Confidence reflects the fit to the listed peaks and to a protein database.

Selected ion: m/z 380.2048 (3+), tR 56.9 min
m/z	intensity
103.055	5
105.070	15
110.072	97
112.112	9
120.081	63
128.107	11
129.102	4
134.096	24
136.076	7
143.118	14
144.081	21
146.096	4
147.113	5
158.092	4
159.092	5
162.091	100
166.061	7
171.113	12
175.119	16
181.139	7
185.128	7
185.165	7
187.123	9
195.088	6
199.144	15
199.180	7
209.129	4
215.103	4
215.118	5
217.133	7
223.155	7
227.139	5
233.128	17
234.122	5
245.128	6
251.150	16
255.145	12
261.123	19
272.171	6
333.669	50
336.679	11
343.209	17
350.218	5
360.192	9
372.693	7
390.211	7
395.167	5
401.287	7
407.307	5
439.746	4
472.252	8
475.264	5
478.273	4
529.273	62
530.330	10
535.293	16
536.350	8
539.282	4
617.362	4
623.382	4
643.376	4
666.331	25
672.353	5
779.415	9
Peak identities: 175.119 is y1 +R; 272.171 is y2 +P; 343.209 is y3 +A; 472.252 is y4 +E; 529.273 is y5 +G; 666.331 is y6 +H; 333.669 is y6(2+); 779.415 is y7 +L; 390.211 is y7(2+); 439.746 is y8(2+) +V; 475.264 is y9(2+) +A; 261.123 is b2 +(+42.01)-FA; 360.192 is b3 +V; 158.092 is y1-17; 255.145 is y2-17; 162.091 is a1; 233.128 is a2; 143.118 is int. AV-28; 171.113 is int. AV; 195.088 is int. HG; 223.155 is int. LH-28; 251.150 is int. LH; 350.218 is int. VLH; 395.167 is int. HGEA; 110.072 is Imm-H; 120.081 is Imm-F
Call: (+42.01)-FAVLHGEAPR 99%
Calculated monoisotopic mass: 1137.5931 Da | Precursor error: -0.5 ppm | Intensity explained: 67% | Organism: Homo sapiens | Observed mass: 1137.593 Da

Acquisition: Species sampled: Homo sapiens. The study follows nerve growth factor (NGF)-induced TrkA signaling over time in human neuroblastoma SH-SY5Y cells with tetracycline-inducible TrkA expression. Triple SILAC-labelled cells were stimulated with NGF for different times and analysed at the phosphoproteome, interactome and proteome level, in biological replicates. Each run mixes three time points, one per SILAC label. Triple SILAC (Lys0/Arg0, Lys4/Arg6, Lys8/Arg10) labelling; phosphopeptides enriched by SCX fractionation with TiO2 or by phosphotyrosine immunoprecipitation; proteome fractionated into 10 fractions; TrkA interactome pull-down; LC-MS/MS on Q Exactive. The sample: strain: SH-SY5Y; material: cells; genotype: tetracycline-inducible TrkA expression, induced; treatment: NGF, unstimulated control (SILAC mix); method: Q Exactive, triple SILAC labelling; extract: whole proteome, fractionated; silac time points: 0, 24, 48 h; fraction: F3. The sample was digested using trypsin. Fragmentation technique: HCD.